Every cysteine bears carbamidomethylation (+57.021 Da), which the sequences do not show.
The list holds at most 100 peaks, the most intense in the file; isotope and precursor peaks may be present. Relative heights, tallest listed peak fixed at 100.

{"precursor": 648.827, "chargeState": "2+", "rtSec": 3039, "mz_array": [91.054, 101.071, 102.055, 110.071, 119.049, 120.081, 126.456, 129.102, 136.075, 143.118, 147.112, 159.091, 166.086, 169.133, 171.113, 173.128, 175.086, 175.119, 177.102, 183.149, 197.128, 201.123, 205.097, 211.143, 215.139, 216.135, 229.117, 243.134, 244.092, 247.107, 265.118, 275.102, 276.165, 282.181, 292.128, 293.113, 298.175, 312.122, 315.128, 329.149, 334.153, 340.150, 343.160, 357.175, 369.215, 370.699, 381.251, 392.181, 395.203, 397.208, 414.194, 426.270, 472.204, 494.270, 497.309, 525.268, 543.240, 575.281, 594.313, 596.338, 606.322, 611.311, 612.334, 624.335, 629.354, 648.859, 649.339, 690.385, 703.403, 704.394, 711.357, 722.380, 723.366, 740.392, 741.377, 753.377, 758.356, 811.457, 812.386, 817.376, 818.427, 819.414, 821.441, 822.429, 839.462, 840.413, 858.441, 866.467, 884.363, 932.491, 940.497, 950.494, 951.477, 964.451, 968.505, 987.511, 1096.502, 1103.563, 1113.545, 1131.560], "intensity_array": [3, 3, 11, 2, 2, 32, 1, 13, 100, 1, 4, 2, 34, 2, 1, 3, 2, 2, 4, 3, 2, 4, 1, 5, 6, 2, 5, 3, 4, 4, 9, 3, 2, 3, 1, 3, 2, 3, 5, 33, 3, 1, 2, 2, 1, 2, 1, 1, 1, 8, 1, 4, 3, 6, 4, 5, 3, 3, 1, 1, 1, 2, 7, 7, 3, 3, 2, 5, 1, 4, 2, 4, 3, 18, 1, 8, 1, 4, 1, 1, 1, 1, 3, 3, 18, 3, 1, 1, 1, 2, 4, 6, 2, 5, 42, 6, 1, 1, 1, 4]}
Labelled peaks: 166.086 is y(1) +F | 329.149 is y(2) +Y | 216.135 is b(2) +KS | 426.270 is b(4) +PI | 497.309 is b(5) +A | 612.334 is b(6) +D | 740.392 is b(7) +Q | 370.699 is b(7)++ | 839.462 is b(8) +V | 968.505 is b(9) +E | 1131.560 is b(10) +Y | 722.380 is b(7)-H2O | 723.366 is b(7)-NH3 | 822.429 is b(8)-NH3 | 950.494 is b(9)-H2O | 951.477 is b(9)-NH3 | 1113.545 is b(10)-H2O | 183.149 is internal PI-CO | 201.123 is internal VE-CO | 211.143 is internal PI | 229.117 is internal VE | 244.092 is internal DQ | 265.118 is internal EY-CO | 275.102 is internal EY-H2O | 282.181 is internal PIA | 293.113 is internal EY | 298.175 is internal SPI | 315.128 is internal ADQ | 343.160 is internal DQV | 357.175 is internal QVE | 369.215 is internal SPIA | 392.181 is internal VEY | 397.208 is internal PIAD | 472.204 is internal DQVE | 525.268 is internal PIADQ | 624.335 is internal PIADQV | 101.071 is immonium Q | 102.055 is immonium E | 120.081 is immonium F | 136.075 is immonium Y
Shortlist:
1. KSPIADQVEYF (confidence 99%)
Modifications: none | Matched intensity: 72% | Bond coverage: 8 of 10 | Protein: Importin N-terminal domain-containing protein (SMACR_05388, A0A8S8ZIZ8) | Protein positions: 459-469 | Measured neutral mass: 1295.639 Da | Order not shown by the fragments: K1-S2, P3-I4

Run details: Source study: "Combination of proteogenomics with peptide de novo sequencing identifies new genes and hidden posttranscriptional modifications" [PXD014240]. Species: Sordaria macrospora. Recorded for this sample: strain: R19027 (wild type); genotype: wild type; genome: PRJNA391581; material: mycelium; time: 7 days; medium: BMM liquid medium; method: trypsin digestion, pH 8. Enzyme used for proteolysis: trypsin.